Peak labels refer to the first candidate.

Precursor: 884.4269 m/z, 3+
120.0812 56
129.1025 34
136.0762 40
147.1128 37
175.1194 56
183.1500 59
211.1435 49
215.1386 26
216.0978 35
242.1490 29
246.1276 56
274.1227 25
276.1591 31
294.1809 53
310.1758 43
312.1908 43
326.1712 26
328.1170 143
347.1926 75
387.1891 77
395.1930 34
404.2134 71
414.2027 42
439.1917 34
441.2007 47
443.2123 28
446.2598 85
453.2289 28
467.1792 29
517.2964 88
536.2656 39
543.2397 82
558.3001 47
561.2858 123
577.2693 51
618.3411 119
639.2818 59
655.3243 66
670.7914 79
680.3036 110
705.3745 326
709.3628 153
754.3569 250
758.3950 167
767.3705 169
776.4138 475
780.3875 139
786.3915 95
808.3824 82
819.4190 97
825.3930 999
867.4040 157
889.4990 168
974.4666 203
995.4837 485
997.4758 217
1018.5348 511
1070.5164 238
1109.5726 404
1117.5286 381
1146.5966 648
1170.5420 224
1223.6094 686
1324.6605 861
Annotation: 825.3930 [b7], 1146.5966 [y11], 1018.5348 [y9], 776.4138 [y7], 705.3745 [y6], 754.3569 [b6], 1170.5420 [b10], 889.4990 [y8], 758.3950 [y7-H2O], 618.3411 [y5], 517.2964 [y4], 670.7914 [b12-H2O 2+], 387.1891 [y3-NH3], 404.2134 [y3], 120.0812 [imm. F], 246.1276 [a2], 147.1128 [y1], 129.1025 [y1-H2O], 439.1917 [int THEA], 276.1591 [y2], 242.1490 [int IQ], 215.1386 [int IT], 274.1227 [b2]
Interpretation: C(cam)LITHEAPM(ox)TMGFGAELASTIQEK
Estimated confidence: 85%
Alternatives: C(cam)LITHEAPMTM(ox)GFGAELASTIQEK, probability 15%
Too few site-determining ions to place the modification firmly.
Chemical formula: C113H183N29O38S3
Precursor mass error: +5.6 ppm
Share of listed intensity explained: 44%
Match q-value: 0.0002
Protein match: 3-methyl-2-oxobutanoate dehydrogenase (2-methylpropanoyl-transferring) (BN1205_099490, B9PIV3)
Position in protein: 356-379
Protein's organism: Toxoplasma gondii
Residues whose order the peaks leave open: C1-L2, I3-E6, P8-T10, M11-F13, G14-A15

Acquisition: Species listed for the study: Homo sapiens and Toxoplasma gondii RH. Sample conditions: strain: RH AP2XII-1 mAID / AP2XI-2 mAID; material: infected human foreskin fibroblast cells; genotype: AP2XII-1 and AP2XI-2 conditional double knockdown (auxin-inducible degron); treatment: indole-3-acetic acid (AP2 depletion); time: 48 h; medium: DMEM with 10% fetal bovine serum. enzyme=trypsin. Which instrument? Q Exactive HF.